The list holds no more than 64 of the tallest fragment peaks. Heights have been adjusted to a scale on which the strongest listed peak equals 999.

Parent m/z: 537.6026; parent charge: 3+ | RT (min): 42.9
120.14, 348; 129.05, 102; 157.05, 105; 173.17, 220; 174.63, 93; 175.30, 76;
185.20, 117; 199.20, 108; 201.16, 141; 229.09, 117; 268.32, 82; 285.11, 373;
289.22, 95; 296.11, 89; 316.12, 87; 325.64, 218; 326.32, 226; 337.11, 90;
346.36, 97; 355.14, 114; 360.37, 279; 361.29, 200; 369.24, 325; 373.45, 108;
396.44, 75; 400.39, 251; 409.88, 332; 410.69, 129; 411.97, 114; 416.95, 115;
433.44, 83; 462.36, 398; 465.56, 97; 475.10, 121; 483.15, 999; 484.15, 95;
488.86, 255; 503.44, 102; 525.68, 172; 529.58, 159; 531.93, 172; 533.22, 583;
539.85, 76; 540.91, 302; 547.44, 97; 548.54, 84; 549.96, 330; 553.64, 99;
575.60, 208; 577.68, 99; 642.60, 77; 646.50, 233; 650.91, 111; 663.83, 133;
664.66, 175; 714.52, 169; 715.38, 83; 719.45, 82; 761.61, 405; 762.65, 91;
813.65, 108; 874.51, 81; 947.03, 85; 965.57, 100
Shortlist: {"FHDLHSIDLATGER": "high, 99%"}
Chemical formula: C70H107N21O23
Calculated monoisotopic mass: 1609.7849 Da
Backbone bonds with an ion: 10 of 13
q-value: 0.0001
Stretches of unproven order: H5-S6, T11-E13
Marked peaks:
| m/z | ion |
|---|---|
| 483.15 | b8 2+ |
| 533.22 | y5 |
| 761.61 | y7 |
| 462.36 | y4 |
| 285.11 | b2 |
| 120.14 | immonium F |
| 549.96 | y10 2+ |
| 369.24 | b6 2+ |
| 488.86 | y13 3+ |
| 400.39 | b3 |
| 646.50 | y6 |
| 575.60 | b10 2+ |
| 531.93 | prec-H2O 3+ |
| 663.83 | y12 2+ |
| 416.95 | b7-H2O 2+ |
| 965.57 | b8 |
| 762.65 | y7 isotope |
| 874.51 | y8 |
| 539.85 | b9 2+ |
| 175.30 | y1 |

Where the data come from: Sample: Methylorubrum extorquens PA1. Sample details: strain: PA1; material: bacterial cells. Proteolysis was carried out with trypsin. Spectra from Orbitrap Fusion, fragmentation method HCD. Expect fragment mass errors of up to 0.5 m/z.